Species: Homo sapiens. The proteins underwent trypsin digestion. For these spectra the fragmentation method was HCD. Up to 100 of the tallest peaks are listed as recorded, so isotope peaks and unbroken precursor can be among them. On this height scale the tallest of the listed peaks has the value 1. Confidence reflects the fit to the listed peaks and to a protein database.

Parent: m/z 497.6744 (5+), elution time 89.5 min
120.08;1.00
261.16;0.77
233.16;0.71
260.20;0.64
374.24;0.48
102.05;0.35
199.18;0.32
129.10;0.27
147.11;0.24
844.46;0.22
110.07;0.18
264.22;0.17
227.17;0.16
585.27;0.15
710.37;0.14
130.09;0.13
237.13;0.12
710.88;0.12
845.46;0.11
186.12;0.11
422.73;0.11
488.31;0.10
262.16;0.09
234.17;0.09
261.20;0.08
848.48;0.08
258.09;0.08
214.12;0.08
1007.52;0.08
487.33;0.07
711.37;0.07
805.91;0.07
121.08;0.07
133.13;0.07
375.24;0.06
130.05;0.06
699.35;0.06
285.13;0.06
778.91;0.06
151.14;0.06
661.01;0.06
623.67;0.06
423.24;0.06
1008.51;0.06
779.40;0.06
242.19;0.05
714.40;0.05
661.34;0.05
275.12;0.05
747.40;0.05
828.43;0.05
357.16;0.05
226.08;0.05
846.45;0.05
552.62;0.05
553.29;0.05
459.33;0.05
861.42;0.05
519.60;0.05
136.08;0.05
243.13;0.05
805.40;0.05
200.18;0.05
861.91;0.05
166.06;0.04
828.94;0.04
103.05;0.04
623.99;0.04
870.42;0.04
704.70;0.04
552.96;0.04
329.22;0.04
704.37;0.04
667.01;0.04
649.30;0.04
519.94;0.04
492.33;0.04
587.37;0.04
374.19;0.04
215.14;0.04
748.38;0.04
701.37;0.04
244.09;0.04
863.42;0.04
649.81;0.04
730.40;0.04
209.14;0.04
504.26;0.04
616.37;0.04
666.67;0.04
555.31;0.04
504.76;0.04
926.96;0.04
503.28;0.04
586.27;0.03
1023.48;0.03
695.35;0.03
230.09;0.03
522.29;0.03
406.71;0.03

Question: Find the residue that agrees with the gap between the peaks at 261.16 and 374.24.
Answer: The gap is 113.08, which matches leucine or isoleucine (L/I), residue mass 113.08.

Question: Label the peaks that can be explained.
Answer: 147.11 y1+ +K, 260.20 y2+ +L, 488.31 y4+ +LD, 587.37 y5+ +V, 747.40 y6+ +C(cam), 844.46 y7+ +P, 422.73 y7++, 1007.52 y8+ +Y, 504.26 y8++, 710.37 y11++ +HFK, 778.91 y12++ +H, 519.60 y12+++, 828.43 y13++ +V, 552.62 y13+++, 623.67 y15+++ +NV, 666.67 y16+++ +E, 704.37 y17+++ +L, 261.16 b2+ +FL, 374.24 b3+ +L, 487.33 b4+ +L, 616.37 b5+ +E, 730.40 b6+ +N, 129.10 y1-H2O+, 130.09 y1-NH3+, 242.19 y2-H2O+, 701.37 y11-H2O++, 233.16 a2+, 459.33 a4+, 186.12 int(NV-CO), 199.18 int(LL-CO), 209.14 int(VH-CO), 214.12 int(NV), 215.14 int(LE-CO), 226.08 int(EN-H2O), 227.17 int(LL), 230.09 int(PC(cam)-CO), 237.13 int(VH), 243.13 int(LE), 244.09 int(EN), 258.09 int(PC(cam)), 275.12 int(HH), 285.13 int(HF), 357.16 int(PC(cam)V), 374.19 int(VHH), 585.27 int(PC(cam)VLD), 102.05 imm(E), 110.07 imm(H), 120.08 imm(F), 136.08 imm(Y), 121.08 imm(F) 13C, 200.18 int(LL-CO) 13C, 234.17 a2+ 13C, 261.20 y2+ 13C, 262.16 b2+ 13C, 375.24 b3+ 13C, 423.24 y7++ 13C, 519.94 y12+++ 13C, 552.96 y13+++ 13C, 553.29 y13+++ 13C2, 586.27 int(PC(cam)VLD) 13C, 667.01 y16+++ 13C, 704.70 y17+++ 13C, 710.88 y11++ 13C, 711.37 y11++ 13C2, 779.40 y12++ 13C, 828.94 y13++ 13C, 845.46 y7+ 13C

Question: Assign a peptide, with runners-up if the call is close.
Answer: FLLLENVVHHFKYPC(cam)VLDLK
Estimated probability: 0.99
Other possibilities: none close

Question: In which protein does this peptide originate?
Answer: Inositol hexakisphosphate kinase 1 (IP6K1, Q92551), residues 207 to 226.

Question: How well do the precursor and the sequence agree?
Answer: The theoretical value, m/z 497.6753, yields a relative error of -1.7 ppm.